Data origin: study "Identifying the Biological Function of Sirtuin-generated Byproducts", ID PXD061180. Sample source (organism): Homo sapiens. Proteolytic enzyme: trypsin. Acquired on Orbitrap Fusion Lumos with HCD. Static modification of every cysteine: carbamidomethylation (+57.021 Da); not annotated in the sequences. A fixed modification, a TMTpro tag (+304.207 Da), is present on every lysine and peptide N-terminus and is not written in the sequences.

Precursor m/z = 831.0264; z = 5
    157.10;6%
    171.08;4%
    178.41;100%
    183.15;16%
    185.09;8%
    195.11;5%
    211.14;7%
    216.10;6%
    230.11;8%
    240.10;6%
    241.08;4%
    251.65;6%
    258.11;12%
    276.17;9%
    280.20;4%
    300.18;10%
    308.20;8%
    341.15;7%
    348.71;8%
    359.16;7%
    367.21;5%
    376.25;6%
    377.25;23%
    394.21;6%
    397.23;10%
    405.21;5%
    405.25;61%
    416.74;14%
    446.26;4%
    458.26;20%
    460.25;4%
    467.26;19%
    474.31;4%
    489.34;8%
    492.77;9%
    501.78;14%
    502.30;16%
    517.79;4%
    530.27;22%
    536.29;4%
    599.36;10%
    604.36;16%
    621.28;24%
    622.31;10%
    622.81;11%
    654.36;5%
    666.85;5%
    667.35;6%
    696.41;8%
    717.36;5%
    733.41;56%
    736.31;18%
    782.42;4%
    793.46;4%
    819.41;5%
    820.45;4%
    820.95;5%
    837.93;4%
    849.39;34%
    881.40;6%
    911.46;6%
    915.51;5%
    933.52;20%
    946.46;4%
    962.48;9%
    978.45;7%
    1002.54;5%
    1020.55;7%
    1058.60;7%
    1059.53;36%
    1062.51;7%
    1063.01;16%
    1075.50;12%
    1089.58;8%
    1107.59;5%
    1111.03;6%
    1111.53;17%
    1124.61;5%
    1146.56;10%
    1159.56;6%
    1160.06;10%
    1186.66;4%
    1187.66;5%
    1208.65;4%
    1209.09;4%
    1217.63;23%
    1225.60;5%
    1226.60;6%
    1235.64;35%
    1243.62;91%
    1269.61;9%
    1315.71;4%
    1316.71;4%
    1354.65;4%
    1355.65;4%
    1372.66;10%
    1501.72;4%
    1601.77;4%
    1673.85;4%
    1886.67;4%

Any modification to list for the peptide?
No, none.

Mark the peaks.
157.10: internal-PS-CO; 183.15: internal-PL-CO; 185.09: internal-PS; 195.11: internal-PP; 211.14: internal-PL; 216.10: internal-SQ; 230.11: internal-TQ; 240.10: internal-QE-H2O; 258.11: internal-QE; 276.17: y2; 308.20: internal-PPL; 341.15: internal-QET-H2O; 359.16: internal-QET; 376.25: b1; 394.21: internal-PPAQ; 405.21: y3; 405.25: internal-PPPL; 460.25: internal-PPPPA; 489.34: b2; 502.30: internal-PPPLP; 530.27: y9(2+); 599.36: internal-PPPLPP; 604.36: b3; 621.28: y5; 622.31: y11(2+); 622.81: y11(2+) M+1; 733.41: b4; 736.31: y6; 849.39: y7; 915.51: b6-H2O; 933.52: b6; 962.48: y8; 1002.54: b7-H2O; 1020.55: b7; 1059.53: y9; 1062.51: y19(2+); 1063.01: y19(2+) M+1; 1089.58: b8-H2O; 1107.59: b8; 1111.03: y20(2+); 1146.56: y10; 1159.56: y21(2+); 1160.06: y21(2+) M+1; 1217.63: b9-H2O; 1225.60: y11-H2O; 1226.60: y11-NH3; 1235.64: b9; 1243.62: y11; 1354.65: y12-H2O; 1355.65: y12-H2O M+1; 1372.66: y12; 1601.77: y14

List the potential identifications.
ALDEVTSSQPPPLPPPPPPAQETQEPSPILDSEETR, confident, 99%